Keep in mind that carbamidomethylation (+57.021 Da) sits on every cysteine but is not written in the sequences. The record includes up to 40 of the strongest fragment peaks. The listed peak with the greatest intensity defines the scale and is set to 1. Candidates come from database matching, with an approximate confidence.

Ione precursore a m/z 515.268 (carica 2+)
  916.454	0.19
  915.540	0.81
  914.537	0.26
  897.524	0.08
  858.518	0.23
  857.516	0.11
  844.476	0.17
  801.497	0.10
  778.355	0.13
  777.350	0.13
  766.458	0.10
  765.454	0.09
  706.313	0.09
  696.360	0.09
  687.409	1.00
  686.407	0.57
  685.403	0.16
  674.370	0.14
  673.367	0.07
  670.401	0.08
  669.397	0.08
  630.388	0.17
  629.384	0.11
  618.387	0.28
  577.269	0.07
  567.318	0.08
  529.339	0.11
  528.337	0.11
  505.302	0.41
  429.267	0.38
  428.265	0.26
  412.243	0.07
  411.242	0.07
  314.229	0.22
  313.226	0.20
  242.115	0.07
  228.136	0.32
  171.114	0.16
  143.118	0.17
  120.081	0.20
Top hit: LGYELYGSK
How sure: good, 90%
Mods: none | Calculated monoisotopic mass: 1028.5179 Da | Intensity explained: 9% | Bond coverage: 4 of 8 | Protein: Multifunctional protein pyr-1 (pyr-1, Q18990) | Observed mass: 1028.521 Da
Peak identities:
  916.454	0.19 "y_8"
  915.540	0.81 "unknown"
  914.537	0.26 "unknown"
  897.524	0.08 "unknown"
  858.518	0.23 "unknown"
  857.516	0.11 "unknown"
  844.476	0.17 "unknown"
  801.497	0.10 "unknown"
  778.355	0.13 "unknown"
  777.350	0.13 "unknown"
  766.458	0.10 "unknown"
  765.454	0.09 "unknown"
  706.313	0.09 "unknown"
  696.360	0.09 "y_6"
  687.409	1.00 "unknown"
  686.407	0.57 "unknown"
  685.403	0.16 "unknown"
  674.370	0.14 "unknown"
  673.367	0.07 "unknown"
  670.401	0.08 "unknown"
  669.397	0.08 "unknown"
  630.388	0.17 "unknown"
  629.384	0.11 "unknown"
  618.387	0.28 "unknown"
  577.269	0.07 "unknown"
  567.318	0.08 "y_5"
  529.339	0.11 "unknown"
  528.337	0.11 "unknown"
  505.302	0.41 "unknown"
  429.267	0.38 "unknown"
  428.265	0.26 "unknown"
  412.243	0.07 "unknown"
  411.242	0.07 "unknown"
  314.229	0.22 "unknown"
  313.226	0.20 "unknown"
  242.115	0.07 "unknown"
  228.136	0.32 "unknown"
  171.114	0.16 "b_2"
  143.118	0.17 "a_2"
  120.081	0.20 "unknown"
Probable second peptide in the scan: M[Oxidation]KETAEAFLGTTVK [z=3] - 505.302 [y_5], 577.269 [b_5], 618.387 [y_6], 706.313 [b_6], 765.454 [y_7], 777.350 [b_7]

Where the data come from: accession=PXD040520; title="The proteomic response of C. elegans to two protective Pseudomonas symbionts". Organism of origin: Caenorhabditis elegans. The study asks how two protective Pseudomonas isolates from the natural C. elegans microbiota change the host proteome. Wild-type worms were raised on peptone-free medium plates with lawns of P. lurida MYb11, P. fluorescens MYb115 or the control E. coli OP50, and were harvested as young adults, with four biological replicates per diet. The sample: material: whole body; genotype: wild type; treatment: Pseudomonas lurida MYb11; time: 12 h post L4 (young adult); medium: peptone-free medium plates. Protein digestion was performed with trypsin. MS/MS on Orbitrap Fusion Lumos, fragmentation by HCD.